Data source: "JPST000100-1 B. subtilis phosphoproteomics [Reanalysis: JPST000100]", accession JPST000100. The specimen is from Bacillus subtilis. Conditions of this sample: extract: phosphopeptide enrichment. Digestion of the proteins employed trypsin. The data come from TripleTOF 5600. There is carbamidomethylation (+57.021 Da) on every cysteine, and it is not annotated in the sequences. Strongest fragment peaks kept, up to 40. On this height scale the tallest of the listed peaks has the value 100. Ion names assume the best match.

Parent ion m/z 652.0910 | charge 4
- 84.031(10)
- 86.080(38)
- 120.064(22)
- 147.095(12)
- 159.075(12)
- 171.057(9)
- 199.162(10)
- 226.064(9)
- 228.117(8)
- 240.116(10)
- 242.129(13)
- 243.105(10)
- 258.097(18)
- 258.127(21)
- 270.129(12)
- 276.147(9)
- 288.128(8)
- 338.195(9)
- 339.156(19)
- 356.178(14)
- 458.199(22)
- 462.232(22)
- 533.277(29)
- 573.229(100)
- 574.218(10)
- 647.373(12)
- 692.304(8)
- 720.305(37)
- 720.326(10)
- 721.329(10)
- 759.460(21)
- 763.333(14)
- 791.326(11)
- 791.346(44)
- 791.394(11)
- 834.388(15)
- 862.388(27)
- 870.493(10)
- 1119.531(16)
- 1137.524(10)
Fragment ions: 462.23 [y3], 533.28 [y4], 458.20 [b4], 573.23 [b5], 720.31 [b6], 791.33 [b7], 692.30 [a6], 763.33 [a7]
Proposed peptides:
1. ARDDDFAATSSLIQNLQLLAWEK [probable, 90%]
PTMs: none; Error: +6.3 ppm; Matched intensity: 34%; Bond coverage: 6 of 22; From protein: Putative NAD(P)H nitroreductase YfhC (yfhC, O31571); Residues: 115-137; Neutral mass: 2604.335 Da; Order not shown by the fragments: A1-D4, A8-L19, W21-K23